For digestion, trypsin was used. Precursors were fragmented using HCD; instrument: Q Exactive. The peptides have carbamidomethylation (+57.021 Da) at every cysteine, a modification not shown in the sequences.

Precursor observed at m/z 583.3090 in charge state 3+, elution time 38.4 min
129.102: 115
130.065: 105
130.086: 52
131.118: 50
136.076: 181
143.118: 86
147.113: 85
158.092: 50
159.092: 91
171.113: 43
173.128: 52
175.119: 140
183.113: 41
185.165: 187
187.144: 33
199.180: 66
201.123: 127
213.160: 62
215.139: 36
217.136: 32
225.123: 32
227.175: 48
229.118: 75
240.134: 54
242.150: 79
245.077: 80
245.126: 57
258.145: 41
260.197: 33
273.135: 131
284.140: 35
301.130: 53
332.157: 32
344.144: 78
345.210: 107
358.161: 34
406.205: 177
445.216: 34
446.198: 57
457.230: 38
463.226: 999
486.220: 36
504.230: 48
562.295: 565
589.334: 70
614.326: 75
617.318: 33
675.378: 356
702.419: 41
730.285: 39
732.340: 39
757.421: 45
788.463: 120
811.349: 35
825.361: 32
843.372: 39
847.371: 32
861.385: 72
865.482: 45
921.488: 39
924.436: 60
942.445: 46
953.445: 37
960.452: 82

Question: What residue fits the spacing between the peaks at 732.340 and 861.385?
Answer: With a residue mass of 129.043, glutamate (E) matches the gap of 129.045.

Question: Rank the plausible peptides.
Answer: LSTSDIDEVILVGGSSR (0.99)

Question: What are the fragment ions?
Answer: {"158.092": "y(1)-NH3", "173.128": "a(2)", "175.119": "y(1)", "183.113": "b(2)-H2O", "185.165": "VI-CO internal", "199.180": "IL-CO internal", "201.123": "b(2)", "213.160": "VI internal", "227.175": "IL internal", "229.118": "DI internal", "245.077": "DE internal", "245.126": "y(2)-NH3", "273.135": "y(6)-NH3 2+", "332.157": "y(3)-NH3", "344.144": "DID internal", "358.161": "IDE internal", "406.205": "y(4)", "445.216": "y(5)-H2O", "446.198": "y(5)-NH3", "457.230": "IDEV internal", "463.226": "y(5)", "486.220": "b(5)-H2O", "504.230": "b(5)", "562.295": "y(6)", "614.326": "y(12)-NH3 2+", "617.318": "b(6)", "675.378": "y(7)", "732.340": "b(7)", "788.463": "y(8)", "843.372": "b(8)-H2O", "861.385": "b(8)", "942.445": "b(9)-H2O", "960.452": "b(9)"}

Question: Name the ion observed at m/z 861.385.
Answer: m/z 861.385: b(8), the first 8 residues (LSTSDIDE), charge 1+.

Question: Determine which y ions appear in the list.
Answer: y1, y4, y5, y6, y7 and y8.